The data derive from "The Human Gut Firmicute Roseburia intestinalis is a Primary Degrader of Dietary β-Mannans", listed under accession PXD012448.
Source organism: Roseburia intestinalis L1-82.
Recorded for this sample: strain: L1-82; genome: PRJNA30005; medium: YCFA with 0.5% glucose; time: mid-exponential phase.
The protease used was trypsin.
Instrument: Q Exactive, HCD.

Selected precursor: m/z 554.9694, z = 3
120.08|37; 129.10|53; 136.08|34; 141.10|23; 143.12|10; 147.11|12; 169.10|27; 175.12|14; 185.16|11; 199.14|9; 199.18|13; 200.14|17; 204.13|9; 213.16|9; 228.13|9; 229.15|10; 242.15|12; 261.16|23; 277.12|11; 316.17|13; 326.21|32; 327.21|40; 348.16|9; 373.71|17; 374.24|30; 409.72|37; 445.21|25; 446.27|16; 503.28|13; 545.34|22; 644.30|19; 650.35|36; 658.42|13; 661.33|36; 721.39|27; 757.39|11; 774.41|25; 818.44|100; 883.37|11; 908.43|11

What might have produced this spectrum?
AKFAENLAPAFELGGK, probability 0.99

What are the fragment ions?
147.11 -> y1+; 204.13 -> y2+; 261.16 -> y3+; 374.24 -> y4+; 503.28 -> y5+; 650.35 -> y6+; 721.39 -> y7+; 818.44 -> y8+; 409.72 -> y8++; 200.14 -> b2+; 661.33 -> b6+; 774.41 -> b7+; 129.10 -> y1-H2O+; 644.30 -> b6-NH3+; 757.39 -> b7-NH3+; 141.10 -> AP-CO internal; 169.10 -> AP internal; 228.13 -> NL internal; 277.12 -> FE internal; 316.17 -> PAF internal; 348.16 -> FAE internal; 445.21 -> PAFE internal; 120.08 -> imm F
Looks chimeric with: M[Oxidation]AGLHPDAVVLVATVR/3 at m/z 555.65, with 175.12 -> y1+; 446.27 -> y4+; 545.34 -> y5+; 658.42 -> y6+; 908.43 -> b9+